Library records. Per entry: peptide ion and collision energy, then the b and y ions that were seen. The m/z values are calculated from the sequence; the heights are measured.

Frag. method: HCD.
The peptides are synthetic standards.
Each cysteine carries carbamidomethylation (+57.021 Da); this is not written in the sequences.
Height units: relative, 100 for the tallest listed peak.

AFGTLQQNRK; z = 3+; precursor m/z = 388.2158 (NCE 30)
147.113 5 y1
219.113 15 b2
276.134 2 b3
303.214 6 y2
337.191 14 y5 2+
393.733 36 y6 2+
444.257 23 y7 2+
472.767 100 y8 2+
545.315 66 y4
546.301 29 y9 2+
673.374 94 y5
786.458 37 y6
887.506 4 y7
944.527 5 y8

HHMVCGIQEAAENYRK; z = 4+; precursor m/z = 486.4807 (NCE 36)
147.113 13 y1
203.586 6 b3 2+
253.121 5 b4 2+
275.125 100 b2
290.664 3 y4 2+
303.214 8 y2
333.136 8 b5 2+
355.185 1 y5 2+
361.647 11 b6 2+
390.704 24 y6 2+
406.166 53 b3
418.189 8 b7 2+
426.222 21 y7 2+
466.277 19 y3
482.218 19 b8 2+
490.743 6 y8 2+
505.234 37 b4
554.773 5 y9 2+
580.320 53 y4
582.258 2 b10 2+
639.826 5 y11 2+
665.265 11 b5
709.363 54 y5
719.841 2 y12 2+
722.286 64 b6
780.400 59 y6
835.370 18 b7
851.437 58 y7
963.429 11 b8
980.480 33 y8
1108.538 13 y9

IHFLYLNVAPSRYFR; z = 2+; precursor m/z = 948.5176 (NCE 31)
175.119 63 y1
251.150 67 b2
398.219 100 b3
511.303 31 b4
674.366 38 b5
787.450 22 b6
823.446 36 y13 2+
825.437 32 y6
891.976 27 y14 2+
896.474 25 y7
1000.561 28 b8
1109.585 18 y9
1222.669 17 y10
1385.732 25 y11
1645.885 22 y13
1721.916 21 b14

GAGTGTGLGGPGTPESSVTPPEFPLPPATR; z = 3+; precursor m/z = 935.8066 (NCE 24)
271.158 3 y5 2+
376.227 2 y7 2+
444.257 1 y4
449.761 1 y8 2+
541.309 11 y5
562.809 4 y10 2+
611.335 100 y11 2+
615.310 2 b8
661.859 8 y12 2+
751.446 14 y7
898.515 4 y8
911.473 3 y17 2+
984.474 7 b13
1039.034 2 y20 2+
1124.610 9 y10
1210.570 1 b15
1221.663 32 y11
1297.602 1 b16
1322.710 10 y12
1384.634 1 b17
1483.702 4 b18
1584.750 13 b19

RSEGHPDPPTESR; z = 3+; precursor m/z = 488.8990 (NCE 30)
175.119 2 y1
262.151 10 y2
284.135 15 b5 2+
295.151 4 y5 2+
332.662 2 b6 2+
343.677 74 y6 2+
373.183 3 b3
390.175 100 b7 2+
430.204 8 b4
438.702 3 b8 2+
449.717 11 y8 2+
492.241 3 y4
567.263 55 b5
589.294 20 y5
602.273 2 b11 2+
686.347 84 y6
779.343 17 b7
801.374 3 y7
898.427 3 y8

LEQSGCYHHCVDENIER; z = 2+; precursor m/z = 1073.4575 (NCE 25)
175.119 35 y1
304.162 11 y2
531.289 29 y4
660.331 79 y5
736.323 13 y11 2+
775.358 27 y6
844.849 28 y13 2+
874.427 14 y7
888.365 33 y14 2+
952.394 100 y15 2+
975.399 68 b8
1034.457 48 y8
1112.458 48 b9
1171.516 94 y9
1272.488 19 b10
1308.575 29 y10
1371.557 13 b11
1471.638 26 y11
1486.584 63 b12
1615.626 22 b13
1971.796 15 b16

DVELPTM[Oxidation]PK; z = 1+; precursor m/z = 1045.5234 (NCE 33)
147.113 5 y1
215.103 27 b2
244.166 32 y2
344.145 80 b3
391.201 21 y3
457.229 39 b4
492.249 4 y4
554.282 7 b5
589.301 100 y5
655.330 11 b6
702.385 15 y6

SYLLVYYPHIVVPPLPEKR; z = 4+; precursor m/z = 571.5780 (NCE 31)
175.119 9 y1
251.103 94 b2
265.158 19 y4 2+
303.214 18 y2
364.187 49 b3
370.227 6 y6 2+
418.753 100 y7 2+
428.931 3 y11 3+
432.257 3 y3
461.282 9 y12 3+
477.271 8 b4
515.636 3 y13 3+
529.309 69 y4
569.991 5 y14 3+
574.364 2 y10 2+
576.339 3 b5
603.014 6 y15 3+
640.708 1 y16 3+
642.393 8 y5
642.893 10 y11 2+
691.419 45 y12 2+
739.446 42 y6
772.951 15 y13 2+
836.499 81 y7
854.483 34 y14 2+
904.017 25 y15 2+
935.567 15 y8
960.559 5 y16 2+
1034.636 19 y9
1098.633 3 y18 2+
1147.720 7 y10

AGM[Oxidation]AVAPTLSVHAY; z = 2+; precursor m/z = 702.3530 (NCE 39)
129.066 2 b2
182.081 2 y1
253.118 3 y2
276.101 100 b3
347.138 49 b4
390.177 64 y3
444.235 1 y8 2+
446.207 6 b5
489.246 7 y4
517.244 1 b6
576.278 5 y5
689.362 3 y6
790.409 1 y7
887.462 7 y8
958.499 5 y9

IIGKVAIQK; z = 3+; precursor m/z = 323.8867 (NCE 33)
147.113 63 y1
227.175 5 b2
275.171 65 y2
284.197 22 b3
343.732 8 y6 2+
372.242 19 y7 2+
388.255 42 y3
412.292 14 b4
428.784 5 y8 2+
459.293 86 y4
558.361 100 y5
582.397 9 b6
686.456 10 y6
743.477 54 y7

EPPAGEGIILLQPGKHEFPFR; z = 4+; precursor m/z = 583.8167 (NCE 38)
175.119 16 y1
227.103 4 b2
322.187 2 y2
372.198 1 y9 3+
416.709 17 y6 2+
419.240 23 y3
452.214 5 b5
480.756 5 y7 2+
509.267 9 y8 2+
557.793 100 y9 2+
566.309 38 y4
621.823 2 y10 2+
678.365 11 y11 2+
695.351 30 y5
702.721 1 y19 3+
734.907 15 y12 2+
751.362 13 b8
791.449 13 y13 2+
832.410 48 y6
864.446 6 b9
876.501 4 y15 2+
941.023 1 y16 2+
960.505 5 y7
969.533 3 y17 2+
977.530 2 b10
1005.052 3 y18 2+
1017.526 14 y8
1114.579 93 y9
1242.638 11 y10
1355.722 7 y11
1468.806 4 y12
1581.890 2 y13